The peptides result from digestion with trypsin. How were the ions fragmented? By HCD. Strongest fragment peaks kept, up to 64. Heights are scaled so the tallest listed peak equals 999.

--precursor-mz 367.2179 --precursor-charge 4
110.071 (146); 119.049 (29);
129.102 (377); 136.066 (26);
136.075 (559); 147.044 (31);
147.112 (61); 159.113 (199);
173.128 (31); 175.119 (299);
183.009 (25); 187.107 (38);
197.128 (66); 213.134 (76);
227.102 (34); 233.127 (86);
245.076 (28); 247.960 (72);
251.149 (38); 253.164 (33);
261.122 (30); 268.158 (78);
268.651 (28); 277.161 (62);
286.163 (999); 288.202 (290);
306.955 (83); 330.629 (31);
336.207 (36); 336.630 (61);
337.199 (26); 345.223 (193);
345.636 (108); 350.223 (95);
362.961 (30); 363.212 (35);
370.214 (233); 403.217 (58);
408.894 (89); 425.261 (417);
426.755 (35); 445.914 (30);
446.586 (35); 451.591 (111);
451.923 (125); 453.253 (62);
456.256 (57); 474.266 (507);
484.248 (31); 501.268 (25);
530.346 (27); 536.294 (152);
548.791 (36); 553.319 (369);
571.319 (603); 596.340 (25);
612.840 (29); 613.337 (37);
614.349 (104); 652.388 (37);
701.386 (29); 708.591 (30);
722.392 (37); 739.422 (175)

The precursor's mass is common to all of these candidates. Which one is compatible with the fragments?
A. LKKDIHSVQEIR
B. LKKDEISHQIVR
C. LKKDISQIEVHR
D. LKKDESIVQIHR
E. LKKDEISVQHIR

The answer is LKKDEISVQHIR, option E. Matched fragment ions of the b and y series: 6 for A, 10 for B, 5 for C, 13 for D and 15 for E.

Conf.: secure
Matched peaks:
y1	175.119
y2	288.202
y3	425.261
y3^2+	213.134
y4	553.319
y4^2+	277.161
y5	652.388
y6	739.422
y6^2+	370.214
y7^2+	426.755
y9^2+	548.791
y10^2+	612.840
y10^3+	408.894
y11^3+	451.591
b5	614.349
y4-NH3	536.294
y4-NH3^2+	268.651
y6-NH3	722.392
b5-H2O	596.340
precursor-NH3^4+	362.961
int KKDE	501.268
imm H	110.071
precursor-NH3^4+ 13C	363.212
y11^3+ 13C	451.923
y10^2+ 13C	613.337